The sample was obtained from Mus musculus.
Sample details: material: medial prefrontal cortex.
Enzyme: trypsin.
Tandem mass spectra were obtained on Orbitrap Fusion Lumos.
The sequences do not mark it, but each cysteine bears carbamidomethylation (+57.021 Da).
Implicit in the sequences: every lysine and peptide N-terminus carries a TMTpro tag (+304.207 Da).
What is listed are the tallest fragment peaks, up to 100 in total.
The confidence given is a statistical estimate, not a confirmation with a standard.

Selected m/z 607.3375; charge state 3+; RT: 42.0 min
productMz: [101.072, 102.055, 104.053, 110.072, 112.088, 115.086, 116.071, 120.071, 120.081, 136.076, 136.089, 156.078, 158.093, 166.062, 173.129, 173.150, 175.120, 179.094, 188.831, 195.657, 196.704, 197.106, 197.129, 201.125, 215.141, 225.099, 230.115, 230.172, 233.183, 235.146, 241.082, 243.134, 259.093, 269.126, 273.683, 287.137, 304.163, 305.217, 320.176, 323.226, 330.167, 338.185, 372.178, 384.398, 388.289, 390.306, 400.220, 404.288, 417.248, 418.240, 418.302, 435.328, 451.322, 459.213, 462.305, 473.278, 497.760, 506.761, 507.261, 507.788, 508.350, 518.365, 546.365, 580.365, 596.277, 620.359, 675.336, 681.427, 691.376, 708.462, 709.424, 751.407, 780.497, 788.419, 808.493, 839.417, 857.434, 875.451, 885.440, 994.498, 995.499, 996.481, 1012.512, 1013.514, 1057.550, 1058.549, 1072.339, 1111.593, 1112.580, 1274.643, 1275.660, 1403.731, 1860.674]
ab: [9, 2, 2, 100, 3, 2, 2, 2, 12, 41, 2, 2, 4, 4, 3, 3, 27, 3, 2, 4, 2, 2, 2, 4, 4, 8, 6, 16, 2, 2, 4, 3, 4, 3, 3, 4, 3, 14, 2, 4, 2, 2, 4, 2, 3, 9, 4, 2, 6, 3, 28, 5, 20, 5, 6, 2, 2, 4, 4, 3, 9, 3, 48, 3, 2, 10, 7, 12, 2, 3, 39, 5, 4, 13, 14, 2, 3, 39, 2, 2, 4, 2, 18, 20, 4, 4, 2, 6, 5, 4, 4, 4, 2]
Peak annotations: Q immonium = 101.072 | E immonium = 102.055 | H immonium = 110.072 | R-NH3 immonium = 112.088 | Y immonium = 136.076 | y1-NH3 = 158.093 | int(SL-CO) = 173.129 | y1 = 175.120 | int(HS-CO) = 197.106 | int(SL) = 201.125 | int(LE-CO) = 215.141 | int(HS) = 225.099 | int(EE-H2O) = 241.082 | int(LE) = 243.134 | int(EE) = 259.093 | y2-NH3 = 287.137 | y2 = 304.163 | cleaved tag = 305.217 | int(HSL-H2O) = 320.176 | int(SLE) = 330.167 | int(HSL) = 338.185 | int(LEE) = 372.178 | a1 = 390.306 | y3-NH3 = 400.220 | y3 = 417.248 | b1 = 418.302 | int(SLEE) = 459.213 | b5^2 = 473.278 | y8^2 = 506.761 | y8^2 isotope = 507.261 | b6-H2O^2 = 507.788 | a2 = 518.365 | b2 = 546.365 | y5 = 675.336 | a3 = 681.427 | b3 = 709.424 | a4 = 780.497 | y6 = 788.419 | b4 = 808.493 | y7-H2O = 857.434 | y7 = 875.451 | y8-H2O = 994.498 | y8 = 1012.512 | y8 isotope = 1013.514 | y10 = 1274.643
Possible identities:
* IQYVHSLEELER - 0.99
Chemical formula: C75[13C]7H131N19[15N]2O25
Share of listed intensity explained: 73%
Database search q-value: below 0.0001
Source protein: Caytaxin (Atcay, Q8BHE3)
Taxon: Mus musculus
Observed mass: 1818.991 Da
Order not fixed by the main ion series: none